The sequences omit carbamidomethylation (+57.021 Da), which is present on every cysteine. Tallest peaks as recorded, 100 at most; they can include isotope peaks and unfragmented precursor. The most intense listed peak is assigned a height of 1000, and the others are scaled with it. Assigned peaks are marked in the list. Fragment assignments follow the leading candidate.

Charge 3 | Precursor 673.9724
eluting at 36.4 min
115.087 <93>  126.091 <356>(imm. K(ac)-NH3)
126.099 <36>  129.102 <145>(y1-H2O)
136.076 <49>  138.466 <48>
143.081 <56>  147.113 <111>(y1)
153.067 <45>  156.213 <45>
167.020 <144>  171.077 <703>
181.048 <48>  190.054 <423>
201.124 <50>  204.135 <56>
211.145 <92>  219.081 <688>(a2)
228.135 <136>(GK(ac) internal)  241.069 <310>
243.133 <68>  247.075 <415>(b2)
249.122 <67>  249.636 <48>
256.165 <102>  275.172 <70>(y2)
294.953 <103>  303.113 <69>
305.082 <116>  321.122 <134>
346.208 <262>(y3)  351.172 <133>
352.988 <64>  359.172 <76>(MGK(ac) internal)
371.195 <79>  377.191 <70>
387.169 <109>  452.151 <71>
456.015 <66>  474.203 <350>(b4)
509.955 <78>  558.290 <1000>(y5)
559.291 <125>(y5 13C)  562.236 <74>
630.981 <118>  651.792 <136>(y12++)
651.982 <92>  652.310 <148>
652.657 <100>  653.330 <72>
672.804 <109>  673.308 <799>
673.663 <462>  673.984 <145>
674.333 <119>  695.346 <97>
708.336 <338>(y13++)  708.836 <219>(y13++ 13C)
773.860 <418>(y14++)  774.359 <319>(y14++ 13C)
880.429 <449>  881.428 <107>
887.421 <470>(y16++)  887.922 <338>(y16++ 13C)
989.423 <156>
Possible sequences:
#1 DMGK(ac)MLGGEEEKDPDAQK, probability 0.80
#2 (ac)-DMGKMLGGEEEKDPDAQK, probability 0.05
The fragments leave the site open.
Measured neutral mass: 2018.895 Da

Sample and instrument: The sample analysed here came from Homo sapiens. The peptides result from digestion with trypsin. Precursors were fragmented using HCD.